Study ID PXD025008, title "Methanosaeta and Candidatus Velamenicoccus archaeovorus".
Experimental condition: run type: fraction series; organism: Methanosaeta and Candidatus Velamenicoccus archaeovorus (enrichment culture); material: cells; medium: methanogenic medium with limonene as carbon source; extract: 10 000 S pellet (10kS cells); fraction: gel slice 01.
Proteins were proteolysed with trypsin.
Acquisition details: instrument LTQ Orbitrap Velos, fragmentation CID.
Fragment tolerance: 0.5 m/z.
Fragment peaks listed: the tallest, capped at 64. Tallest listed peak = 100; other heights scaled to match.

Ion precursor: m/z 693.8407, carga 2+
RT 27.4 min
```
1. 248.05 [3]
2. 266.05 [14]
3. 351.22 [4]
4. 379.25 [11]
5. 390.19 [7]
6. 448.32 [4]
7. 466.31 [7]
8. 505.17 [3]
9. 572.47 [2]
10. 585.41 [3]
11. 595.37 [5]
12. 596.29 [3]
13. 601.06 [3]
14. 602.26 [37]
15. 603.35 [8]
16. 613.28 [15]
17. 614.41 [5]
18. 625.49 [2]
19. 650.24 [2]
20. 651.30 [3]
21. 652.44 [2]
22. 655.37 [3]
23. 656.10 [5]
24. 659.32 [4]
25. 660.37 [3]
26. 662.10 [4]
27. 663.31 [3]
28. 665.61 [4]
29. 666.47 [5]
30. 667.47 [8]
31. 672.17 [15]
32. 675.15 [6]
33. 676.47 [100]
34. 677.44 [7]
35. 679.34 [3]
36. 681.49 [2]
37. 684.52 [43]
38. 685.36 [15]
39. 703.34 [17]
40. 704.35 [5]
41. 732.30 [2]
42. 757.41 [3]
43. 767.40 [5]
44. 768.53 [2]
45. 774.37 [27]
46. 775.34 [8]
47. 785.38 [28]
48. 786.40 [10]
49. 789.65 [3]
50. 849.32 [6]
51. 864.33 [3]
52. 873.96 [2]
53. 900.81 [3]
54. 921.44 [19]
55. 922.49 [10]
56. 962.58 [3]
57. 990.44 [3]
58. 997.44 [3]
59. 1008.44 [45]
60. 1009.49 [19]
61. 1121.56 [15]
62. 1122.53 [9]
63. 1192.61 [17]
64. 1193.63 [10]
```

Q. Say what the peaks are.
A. y9 = 1008.44, y5 = 602.26, b8 = 785.38, y7 = 774.37, y9 iso1 = 1009.49, y8 = 921.44, y6 = 703.34, y11 = 1192.61, y10 = 1121.56, b6 = 613.28, b3 = 266.05, b4 = 379.25, y8 iso1 = 922.49, b8 iso1 = 786.40, y11 iso1 = 1193.63, y10 iso1 = 1122.53, y5 iso1 = 603.35, y7 iso1 = 775.34, b5 = 466.31, y3 = 390.19, b6-H2O = 595.37, b8-H2O = 767.40, y6 iso1 = 704.35, b7-H2O = 666.47, b6 iso1 = 614.41, b5-H2O = 448.32, a4 = 351.22, b10 = 997.44, b3-H2O = 248.05, y4 = 505.17, y9-H2O = 990.44, b8-H2O iso1 = 768.53

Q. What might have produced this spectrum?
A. GHAISFATPDQSR - almost certain, 99%

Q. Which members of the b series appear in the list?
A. b3, b4, b5, b6, b8 and b10.

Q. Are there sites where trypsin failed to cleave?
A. None were missed.